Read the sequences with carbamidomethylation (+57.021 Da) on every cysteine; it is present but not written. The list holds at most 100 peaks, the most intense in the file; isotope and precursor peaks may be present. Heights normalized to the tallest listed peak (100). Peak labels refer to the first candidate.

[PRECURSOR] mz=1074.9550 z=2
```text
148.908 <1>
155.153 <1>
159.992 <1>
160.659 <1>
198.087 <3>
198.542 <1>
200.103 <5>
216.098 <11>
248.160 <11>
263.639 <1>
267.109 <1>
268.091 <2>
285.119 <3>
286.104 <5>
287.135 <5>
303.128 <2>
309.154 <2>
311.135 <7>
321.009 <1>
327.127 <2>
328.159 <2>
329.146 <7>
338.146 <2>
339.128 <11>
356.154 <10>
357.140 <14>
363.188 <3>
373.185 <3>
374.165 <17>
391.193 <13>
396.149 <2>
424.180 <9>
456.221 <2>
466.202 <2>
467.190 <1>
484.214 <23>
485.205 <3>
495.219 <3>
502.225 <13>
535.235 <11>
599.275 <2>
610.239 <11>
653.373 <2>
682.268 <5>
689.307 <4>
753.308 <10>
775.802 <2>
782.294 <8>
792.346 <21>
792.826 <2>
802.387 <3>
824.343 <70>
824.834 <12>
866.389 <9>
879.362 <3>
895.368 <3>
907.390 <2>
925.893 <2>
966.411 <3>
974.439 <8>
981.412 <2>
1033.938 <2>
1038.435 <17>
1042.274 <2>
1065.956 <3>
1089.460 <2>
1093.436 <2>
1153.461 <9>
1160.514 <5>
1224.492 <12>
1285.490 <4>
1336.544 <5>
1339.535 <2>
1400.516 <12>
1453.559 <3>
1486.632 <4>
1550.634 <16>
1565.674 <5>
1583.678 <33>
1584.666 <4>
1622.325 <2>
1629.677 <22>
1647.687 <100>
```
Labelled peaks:
| m/z | ion |
|---|---|
| 248.160 | y2 |
| 363.188 | y3 |
| 535.235 | y5 |
| 682.268 | y6 |
| 753.308 | y7 |
| 866.389 | y8 |
| 981.412 | y9 |
| 1038.435 | y10 |
| 1153.461 | y11 |
| 1224.492 | y12 |
| 1339.535 | y13 |
| 1453.559 | y14 |
| 1550.634 | y15 |
| 775.802 | y15++ |
| 1647.687 | y16 |
| 824.343 | y16++ |
| 216.098 | b2 |
| 303.128 | b3 |
| 374.165 | b4 |
| 502.225 | b5 |
| 599.275 | b6 |
| 689.307 | y7-CH4SO |
| 802.387 | y8-CH4SO |
| 974.439 | y10-CH4SO |
| 1089.460 | y11-CH4SO |
| 1486.632 | y15-CH4SO |
| 1583.678 | y16-CH4SO |
| 1629.677 | y16-H2O |
| 792.346 | y16-CH4SO++ |
| 879.362 | y17-H2O++ |
| 198.087 | b2-H2O |
| 285.119 | b3-H2O |
| 286.104 | b3-NH3 |
| 356.154 | b4-H2O |
| 357.140 | b4-NH3 |
| 484.214 | b5-H2O |
| 485.205 | b5-NH3 |
| 907.390 | b9-H2O |
| 1093.436 | b11-H2O |
| 1065.956 | precursor-H2O++ |
| 200.103 | int. AQ |
| 287.135 | int. SAQ |
| 309.154 | int. PPN |
| 327.127 | int. PND |
| 424.180 | int. PPND |
| 495.219 | int. PPNDA |
Top candidate: QSSAQPPNDADGDIAM[Oxidation]GDDTK
P(correct): 0.99
Modified residues: oxidation on M16
Molecular formula: C84H133N25O39S
Mass error: +1.9 ppm
Cleavages seen: 17 of 20
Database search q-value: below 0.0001
Taxon: Sordaria macrospora
Measured neutral mass: 2147.895 Da
Residues the ladder does not order: Q1-S2, G17-D18, T20-K21

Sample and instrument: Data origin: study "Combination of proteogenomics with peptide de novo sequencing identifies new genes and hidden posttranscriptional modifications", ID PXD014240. The biological material was derived from Sordaria macrospora. The sample: strain: R19027 (wild type); genotype: wild type; genome: PRJNA391581; material: mycelium; time: 7 days; medium: BMM liquid medium; method: trypsin digestion, pH 8. enzyme=trypsin.